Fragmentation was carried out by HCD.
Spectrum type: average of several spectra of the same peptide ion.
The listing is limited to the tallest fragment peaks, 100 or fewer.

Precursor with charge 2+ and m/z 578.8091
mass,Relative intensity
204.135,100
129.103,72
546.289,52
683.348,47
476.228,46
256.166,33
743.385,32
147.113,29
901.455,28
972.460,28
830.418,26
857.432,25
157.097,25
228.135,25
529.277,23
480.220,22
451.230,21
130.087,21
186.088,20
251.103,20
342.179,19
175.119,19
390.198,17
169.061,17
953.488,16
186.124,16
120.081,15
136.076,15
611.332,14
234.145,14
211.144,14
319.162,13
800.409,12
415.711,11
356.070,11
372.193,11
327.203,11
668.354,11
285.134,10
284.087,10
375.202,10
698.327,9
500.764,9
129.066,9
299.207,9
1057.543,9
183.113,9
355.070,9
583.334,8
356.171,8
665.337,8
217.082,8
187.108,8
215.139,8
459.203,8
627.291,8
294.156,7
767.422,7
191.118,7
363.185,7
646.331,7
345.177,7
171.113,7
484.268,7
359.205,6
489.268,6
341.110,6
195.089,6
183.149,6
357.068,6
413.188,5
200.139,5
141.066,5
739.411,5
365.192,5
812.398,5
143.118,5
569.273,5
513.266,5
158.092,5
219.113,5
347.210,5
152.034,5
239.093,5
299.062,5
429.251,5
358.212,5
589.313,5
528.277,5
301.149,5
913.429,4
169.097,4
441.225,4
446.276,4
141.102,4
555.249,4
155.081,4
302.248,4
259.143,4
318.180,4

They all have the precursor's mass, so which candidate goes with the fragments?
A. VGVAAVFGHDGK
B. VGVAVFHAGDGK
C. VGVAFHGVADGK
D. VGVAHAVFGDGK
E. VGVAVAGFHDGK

(C)
The matched b and y ions number 14 for A, 14 for B, 22 for C, 14 for D and 14 for E.

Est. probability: 99%
Peaks accounted for: 204.135 y2+; 129.103 a2+; 546.289 y6+; 683.348 y7+; 256.166 b3+; 147.113 y1+; 901.455 y9+; 830.418 y8+; 157.097 b2+; 228.135 GVA internal; 529.277 y11++; 451.230 y9++; 130.087 y1-NH3+; 342.179 y7++; 390.198 y4+; 953.488 b10+; 186.124 y2-H2O+; 120.081 imm F; 611.332 b6+; 319.162 y3+; 415.711 y8++; 372.193 y4-H2O+; 327.203 b4+; 668.354 b7+; 285.134 FH internal; 375.202 GVAF internal; 500.764 y10++; 299.207 a4+; 1057.543 y11+; 583.334 a6+; 356.171 AFH internal; 665.337 y7-H2O+; 187.108 y2-NH3+; 294.156 HGV internal; 767.422 b8+; 191.118 AF-CO internal; 171.113 VA internal; 489.268 y5+; 195.089 HG internal; 413.188 AFHG internal; 365.192 HGVA internal; 143.118 VA-CO internal; 219.113 AF internal; 528.277 y6-H2O+; 301.149 y3-H2O+; 441.225 FHGV internal; 318.180 VAF internal